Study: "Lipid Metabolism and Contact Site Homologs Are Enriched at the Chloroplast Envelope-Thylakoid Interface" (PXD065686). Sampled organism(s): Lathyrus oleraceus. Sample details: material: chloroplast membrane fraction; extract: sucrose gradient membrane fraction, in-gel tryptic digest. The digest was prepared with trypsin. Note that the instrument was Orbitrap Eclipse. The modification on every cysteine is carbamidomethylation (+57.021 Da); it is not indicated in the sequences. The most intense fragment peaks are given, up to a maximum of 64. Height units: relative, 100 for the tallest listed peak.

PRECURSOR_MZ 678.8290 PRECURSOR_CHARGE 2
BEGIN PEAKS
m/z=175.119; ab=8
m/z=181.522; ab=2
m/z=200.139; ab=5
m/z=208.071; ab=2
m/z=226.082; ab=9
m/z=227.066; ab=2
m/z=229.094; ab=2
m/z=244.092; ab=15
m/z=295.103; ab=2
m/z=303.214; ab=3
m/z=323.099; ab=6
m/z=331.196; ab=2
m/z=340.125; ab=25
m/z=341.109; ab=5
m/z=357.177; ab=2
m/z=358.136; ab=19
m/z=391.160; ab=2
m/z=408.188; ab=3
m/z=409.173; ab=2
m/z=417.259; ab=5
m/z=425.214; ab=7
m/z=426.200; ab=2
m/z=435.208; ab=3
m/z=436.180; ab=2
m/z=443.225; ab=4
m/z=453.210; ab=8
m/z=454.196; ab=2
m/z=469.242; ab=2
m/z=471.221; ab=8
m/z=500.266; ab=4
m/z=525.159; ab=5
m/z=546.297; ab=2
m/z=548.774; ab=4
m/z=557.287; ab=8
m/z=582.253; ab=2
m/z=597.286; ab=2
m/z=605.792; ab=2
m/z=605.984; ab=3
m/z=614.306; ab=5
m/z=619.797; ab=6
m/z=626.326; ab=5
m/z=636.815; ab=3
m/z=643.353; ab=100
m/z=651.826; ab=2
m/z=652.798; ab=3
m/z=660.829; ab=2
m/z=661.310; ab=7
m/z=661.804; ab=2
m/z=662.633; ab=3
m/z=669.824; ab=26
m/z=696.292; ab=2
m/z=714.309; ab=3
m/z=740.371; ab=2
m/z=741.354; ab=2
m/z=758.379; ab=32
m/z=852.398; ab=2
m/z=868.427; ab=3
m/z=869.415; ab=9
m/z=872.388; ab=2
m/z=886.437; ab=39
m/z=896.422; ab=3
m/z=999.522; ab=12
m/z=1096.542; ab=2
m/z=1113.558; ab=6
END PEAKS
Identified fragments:
  175.119 y1 +R
  303.214 y2 +K
  417.259 y3 +N
  546.297 y4 +E
  643.353 y5 +P
  758.379 y6 +D
  886.437 y7 +Q
  999.522 y8 +L
  500.266 y8²⁺
  1113.558 y9 +N
  557.287 y9²⁺
  614.306 y10²⁺ +N
  244.092 b2 +EN
  358.136 b3 +N
  471.221 b4 +L
  714.309 b6 +QD
  626.326 y5-NH3
  740.371 y6-H2O
  741.354 y6-NH3
  868.427 y7-H2O
  869.415 y7-NH3
  435.208 y7-NH3²⁺
  1096.542 y9-NH3
  548.774 y9-NH3²⁺
  605.792 y10-NH3²⁺
  226.082 b2-H2O
  227.066 b2-NH3
  340.125 b3-H2O
  341.109 b3-NH3
  453.210 b4-H2O
  454.196 b4-NH3
  582.253 b5-NH3
  696.292 b6-H2O
  443.225 a4
  669.824 prec-H2O²⁺
  229.094 int(NN)
  357.177 int(LQD)
  469.242 int(PENK)
Sequence: ENNLQDPENKR, confident
Mods: none
Chemical formula: C54H89N19O22
Theoretical neutral mass: 1355.6430 Da
Precursor mass error: +0.4 ppm
Matched intensity: 83%
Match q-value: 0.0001
Protein's organism: Pisum sativum